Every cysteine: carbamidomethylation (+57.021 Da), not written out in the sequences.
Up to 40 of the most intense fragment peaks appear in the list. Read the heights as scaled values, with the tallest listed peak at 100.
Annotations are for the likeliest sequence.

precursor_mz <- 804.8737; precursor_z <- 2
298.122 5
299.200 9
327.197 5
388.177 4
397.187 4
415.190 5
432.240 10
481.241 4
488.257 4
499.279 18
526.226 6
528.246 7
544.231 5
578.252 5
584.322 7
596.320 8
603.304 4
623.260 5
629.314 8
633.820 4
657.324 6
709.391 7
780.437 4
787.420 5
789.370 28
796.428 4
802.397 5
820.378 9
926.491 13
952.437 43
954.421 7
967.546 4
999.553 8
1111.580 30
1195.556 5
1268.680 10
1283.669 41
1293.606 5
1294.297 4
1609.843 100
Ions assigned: y5 (603.304), y7 (789.370), y8 (952.437), y11 (1293.606), b3 (415.190), b4 (544.231), b5 (657.324), b6 (820.378), b2-H2O (298.122), b3-H2O (397.187), b4-H2O (526.226)
Putative peptide: EWVELYGEDEALR [90%]
PTMs: none | Error: -8.6 ppm | Intensity explained: 26% | Bonds covered: 6 of 12 | Protein match: FAD dependent oxidoreductase domain-containing protein (PDIGIT_LOCUS5915, A0A9W4UDT0) | Location: 134-146 | Species: Periconia digitata | Observed mass: 1607.733 Da | Order not fixed by the main ion series: E1-W2, G7-E8, D9-R13

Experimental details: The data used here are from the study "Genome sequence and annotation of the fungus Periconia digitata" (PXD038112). Taxon: Periconia digitata. Experimental condition: strain: Y3 (CNCM I-4278); material: mycelium. The peptides result from digestion with trypsin. MS used: timsTOF Pro.